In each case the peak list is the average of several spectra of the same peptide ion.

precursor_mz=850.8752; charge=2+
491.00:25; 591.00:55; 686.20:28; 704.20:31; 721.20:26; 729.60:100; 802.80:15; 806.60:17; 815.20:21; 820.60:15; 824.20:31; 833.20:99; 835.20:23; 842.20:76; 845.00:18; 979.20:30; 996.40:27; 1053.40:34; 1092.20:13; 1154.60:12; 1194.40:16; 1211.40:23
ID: EISC(+57.02)GTGYELTDNNK - high
Mods: carbamidomethylation on C4
Chemical formula: C69H109N19O29S
Backbone bonds with an ion: 7 of 14
From protein: Fibulin-1 (fbln1, O42182)
Order not shown by the fragments: E1-I2, S3-G5, T11-K15
Peak assignments: 591.00 -> y5, 704.20 -> y6, 833.20 -> y7, 996.40 -> y8, 1053.40 -> y9, 1154.60 -> y10, 729.60 -> y13²⁺, 815.20 -> y7-H2O, 1194.40 -> y11-NH3, 979.20 -> b9-H2O, 686.20 -> y6-H2O or y12²⁺, 1211.40 -> y11 or b11, 842.20 -> precursor-H2O²⁺

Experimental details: Species sampled: Danio rerio. Fragment ions were generated by CID. MS2 resolution: low (0.5 m/z tolerance).